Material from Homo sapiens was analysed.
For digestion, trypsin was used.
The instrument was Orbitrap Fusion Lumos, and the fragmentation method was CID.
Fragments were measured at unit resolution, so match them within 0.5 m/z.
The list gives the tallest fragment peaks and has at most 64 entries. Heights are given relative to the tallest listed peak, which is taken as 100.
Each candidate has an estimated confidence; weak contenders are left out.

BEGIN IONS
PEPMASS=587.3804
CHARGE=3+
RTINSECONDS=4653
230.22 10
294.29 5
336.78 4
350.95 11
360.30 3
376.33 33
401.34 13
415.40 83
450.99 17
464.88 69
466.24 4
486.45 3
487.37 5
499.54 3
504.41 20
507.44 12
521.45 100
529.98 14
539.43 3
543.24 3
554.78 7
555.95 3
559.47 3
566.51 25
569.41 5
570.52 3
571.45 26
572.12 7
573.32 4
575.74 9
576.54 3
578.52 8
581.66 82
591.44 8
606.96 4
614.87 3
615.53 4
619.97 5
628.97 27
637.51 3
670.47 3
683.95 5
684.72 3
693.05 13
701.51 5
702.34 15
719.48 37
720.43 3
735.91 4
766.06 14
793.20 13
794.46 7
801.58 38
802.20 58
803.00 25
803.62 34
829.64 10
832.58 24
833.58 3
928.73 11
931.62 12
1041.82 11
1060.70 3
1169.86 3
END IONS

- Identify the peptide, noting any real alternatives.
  {"[TMT6plex]-K[TMT6plex]LEVLQSQK[TMT6plex]": "99%"}

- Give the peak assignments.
  521.45 -> b5 2+, 415.40 -> b3 2+, 581.66 -> precursor-H2O 3+, 464.88 -> b4 2+, 801.58 -> a3, 719.48 -> y4, 376.33 -> y1, 628.97 -> b7 2+, 832.58 -> y5, 504.41 -> y2, 693.05 -> b8 2+, 931.62 -> y6, 1041.82 -> b5, 928.73 -> b4, 350.95 -> b2 2+, 829.64 -> b3, 591.44 -> y3, 619.97 -> b7-H2O 2+, 701.51 -> y4-H2O, 683.95 -> b8-H2O 2+, 294.29 -> b1 2+, 487.37 -> y2-NH3, 1169.86 -> b6, 486.45 -> y2-H2O, 833.58 -> y5 13C, 720.43 -> y4 13C, 360.30 -> y4 2+, 559.47 -> a1, 1060.70 -> y7

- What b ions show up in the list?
  b1, b2, b3, b4, b5, b6, b7 and b8.